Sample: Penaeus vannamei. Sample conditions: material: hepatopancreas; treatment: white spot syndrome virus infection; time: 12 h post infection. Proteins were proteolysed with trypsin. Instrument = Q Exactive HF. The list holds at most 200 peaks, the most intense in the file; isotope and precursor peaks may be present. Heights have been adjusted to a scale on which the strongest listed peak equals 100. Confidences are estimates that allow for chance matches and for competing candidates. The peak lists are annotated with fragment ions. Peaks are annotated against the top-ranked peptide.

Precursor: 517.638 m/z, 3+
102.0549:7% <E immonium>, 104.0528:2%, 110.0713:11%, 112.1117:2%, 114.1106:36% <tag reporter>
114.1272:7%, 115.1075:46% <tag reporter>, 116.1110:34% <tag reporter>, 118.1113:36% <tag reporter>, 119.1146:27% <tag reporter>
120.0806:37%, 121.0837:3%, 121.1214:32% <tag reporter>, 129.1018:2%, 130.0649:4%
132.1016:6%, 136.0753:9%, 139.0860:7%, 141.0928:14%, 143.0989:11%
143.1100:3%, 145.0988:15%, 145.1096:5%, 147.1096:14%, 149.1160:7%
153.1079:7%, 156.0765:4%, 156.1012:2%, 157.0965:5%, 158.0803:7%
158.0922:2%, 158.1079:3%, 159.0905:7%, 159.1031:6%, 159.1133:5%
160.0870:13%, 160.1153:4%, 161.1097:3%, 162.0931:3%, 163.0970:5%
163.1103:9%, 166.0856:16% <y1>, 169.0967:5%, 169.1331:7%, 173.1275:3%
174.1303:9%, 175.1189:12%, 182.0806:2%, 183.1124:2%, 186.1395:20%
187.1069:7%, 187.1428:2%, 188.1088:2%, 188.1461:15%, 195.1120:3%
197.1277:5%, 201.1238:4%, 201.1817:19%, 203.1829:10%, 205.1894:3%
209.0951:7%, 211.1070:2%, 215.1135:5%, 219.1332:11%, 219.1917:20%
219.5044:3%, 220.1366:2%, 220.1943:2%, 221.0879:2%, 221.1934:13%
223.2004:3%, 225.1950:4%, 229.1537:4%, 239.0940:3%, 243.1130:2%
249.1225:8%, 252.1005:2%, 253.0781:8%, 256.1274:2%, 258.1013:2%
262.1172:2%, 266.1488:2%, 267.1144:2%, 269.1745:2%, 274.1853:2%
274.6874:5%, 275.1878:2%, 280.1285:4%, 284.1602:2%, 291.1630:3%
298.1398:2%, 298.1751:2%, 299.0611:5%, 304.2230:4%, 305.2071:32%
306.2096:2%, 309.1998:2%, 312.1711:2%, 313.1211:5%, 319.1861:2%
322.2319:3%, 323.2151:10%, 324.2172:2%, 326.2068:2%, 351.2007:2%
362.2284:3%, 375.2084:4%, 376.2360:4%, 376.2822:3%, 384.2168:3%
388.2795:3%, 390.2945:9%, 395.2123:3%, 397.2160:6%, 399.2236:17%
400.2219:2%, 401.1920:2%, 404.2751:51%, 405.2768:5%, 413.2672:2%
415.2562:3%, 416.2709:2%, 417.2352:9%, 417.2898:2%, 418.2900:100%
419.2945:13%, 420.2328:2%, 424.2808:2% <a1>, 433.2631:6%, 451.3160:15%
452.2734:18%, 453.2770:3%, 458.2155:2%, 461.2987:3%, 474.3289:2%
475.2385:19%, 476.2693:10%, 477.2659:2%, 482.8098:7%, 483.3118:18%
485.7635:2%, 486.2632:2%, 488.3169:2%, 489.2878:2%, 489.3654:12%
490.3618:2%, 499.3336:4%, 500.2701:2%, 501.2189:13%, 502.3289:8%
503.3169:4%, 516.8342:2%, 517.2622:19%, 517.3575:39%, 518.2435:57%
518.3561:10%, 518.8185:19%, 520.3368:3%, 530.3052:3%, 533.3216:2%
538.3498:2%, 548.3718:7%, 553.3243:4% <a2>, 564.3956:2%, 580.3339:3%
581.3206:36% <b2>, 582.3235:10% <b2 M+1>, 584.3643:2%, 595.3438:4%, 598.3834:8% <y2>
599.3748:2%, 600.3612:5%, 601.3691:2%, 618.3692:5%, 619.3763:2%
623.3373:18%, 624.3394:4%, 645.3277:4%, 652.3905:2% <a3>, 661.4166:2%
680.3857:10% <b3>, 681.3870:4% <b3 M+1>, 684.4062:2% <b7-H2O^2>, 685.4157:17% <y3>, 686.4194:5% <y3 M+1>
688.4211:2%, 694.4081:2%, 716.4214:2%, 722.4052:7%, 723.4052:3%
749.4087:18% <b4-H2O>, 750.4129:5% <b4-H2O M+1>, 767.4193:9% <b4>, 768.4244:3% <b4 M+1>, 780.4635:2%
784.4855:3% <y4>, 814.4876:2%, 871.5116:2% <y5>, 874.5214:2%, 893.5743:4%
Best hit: [iTRAQ8plex]-FEVSVSK[iTRAQ8plex]F
Confidence: probable, 90%
Molecular formula: C59[13C]14H115N15[15N]2O19; Calculated monoisotopic mass: 1549.8966 Da; Matched intensity: 23%; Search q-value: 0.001; Taxon: Penaeus vannamei; Order not shown by the fragments: F1-E2